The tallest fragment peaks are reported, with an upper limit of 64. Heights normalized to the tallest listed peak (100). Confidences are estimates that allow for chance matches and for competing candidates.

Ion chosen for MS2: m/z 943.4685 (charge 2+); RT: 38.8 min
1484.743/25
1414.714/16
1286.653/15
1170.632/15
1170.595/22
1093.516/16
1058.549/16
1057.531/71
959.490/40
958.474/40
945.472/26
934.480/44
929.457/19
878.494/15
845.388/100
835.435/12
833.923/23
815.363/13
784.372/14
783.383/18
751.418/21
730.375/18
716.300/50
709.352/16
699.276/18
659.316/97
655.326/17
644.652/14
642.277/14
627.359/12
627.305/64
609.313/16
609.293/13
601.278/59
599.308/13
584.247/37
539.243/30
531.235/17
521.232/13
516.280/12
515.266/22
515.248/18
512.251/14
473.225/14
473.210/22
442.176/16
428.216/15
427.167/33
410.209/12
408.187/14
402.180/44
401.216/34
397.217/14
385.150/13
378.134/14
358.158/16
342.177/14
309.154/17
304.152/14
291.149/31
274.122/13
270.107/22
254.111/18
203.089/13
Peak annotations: y3 401.216 | y4 515.266 | y6 659.316 | y7 845.388 | y8 958.474 | y9 1057.531 | y10 1170.632 | y14 1484.743 | b2 203.089 | b3 274.122 | b4 402.180 | b5 473.210 | b7 601.278 | b8 716.300 | y6-NH3 642.277 | y16-NH3^2 833.923 | b4-NH3 385.150 | b7-NH3 584.247 | b8-NH3 699.276
Likeliest peptide: AMAQAGADIVIWGSNPER
Confidence: high, 99%
PTMs: none; Chemical formula: C81H128N24O26S; Monoisotopic mass: 1884.9152 Da; Precursor mass error: +3.8 ppm; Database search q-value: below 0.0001; Protein: D-xylose 1-dehydrogenase (CCNA_03491, A0A0H3CF30); Residues: 29-46; Stretches of unproven order: A1-M2, G6-A7, G13-S14, P16-R18

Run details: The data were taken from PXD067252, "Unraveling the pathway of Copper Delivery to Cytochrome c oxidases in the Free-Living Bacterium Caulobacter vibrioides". The analysed material came from Caulobacter vibrioides NA1000. Proteins were digested with trypsin. Measured on timsTOF Pro.